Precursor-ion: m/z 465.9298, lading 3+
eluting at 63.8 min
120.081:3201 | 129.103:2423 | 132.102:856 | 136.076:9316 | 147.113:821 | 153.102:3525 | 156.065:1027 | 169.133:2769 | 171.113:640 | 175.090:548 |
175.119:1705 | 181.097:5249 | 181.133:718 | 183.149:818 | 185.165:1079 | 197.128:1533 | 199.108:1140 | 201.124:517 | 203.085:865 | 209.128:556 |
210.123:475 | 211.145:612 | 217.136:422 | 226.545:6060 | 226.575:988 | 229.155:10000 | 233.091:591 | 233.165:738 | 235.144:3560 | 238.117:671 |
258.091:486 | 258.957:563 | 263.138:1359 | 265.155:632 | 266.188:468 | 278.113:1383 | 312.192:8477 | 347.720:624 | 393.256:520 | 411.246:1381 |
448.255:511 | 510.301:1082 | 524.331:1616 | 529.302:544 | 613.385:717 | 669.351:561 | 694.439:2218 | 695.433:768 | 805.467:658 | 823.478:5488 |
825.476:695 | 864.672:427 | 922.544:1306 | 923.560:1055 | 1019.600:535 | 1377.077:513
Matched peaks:
y1+ +R	175.119
y3+ +VH	411.246
y4+ +I	524.331
y6+ +GI	694.439
y6++	347.720
y7+ +E	823.478
y8+ +V	922.544
y9+ +P	1019.600
y9++	510.301
b2+ +VY	263.138
y7-H2O+	805.467
a2+	235.144
immonium Y	136.076
Proposed sequence: VYNPVEGIIVHR [99%]
Modifications: none | Theoretical neutral mass: 1394.7670 Da | Intensity explained: 31% | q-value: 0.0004 | Species: Fervidobacterium changbaicum | Peptide ends: one end was not made by the enzyme | Residues whose order the peaks leave open: V1-Y2, G7-I8, V10-H11

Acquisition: This one is from Fervidobacterium changbaicum. Experimental condition: strain: CBS-1; genome: CP026721. Enzyme used for proteolysis: trypsin. These spectra were measured on Orbitrap Exploris 480.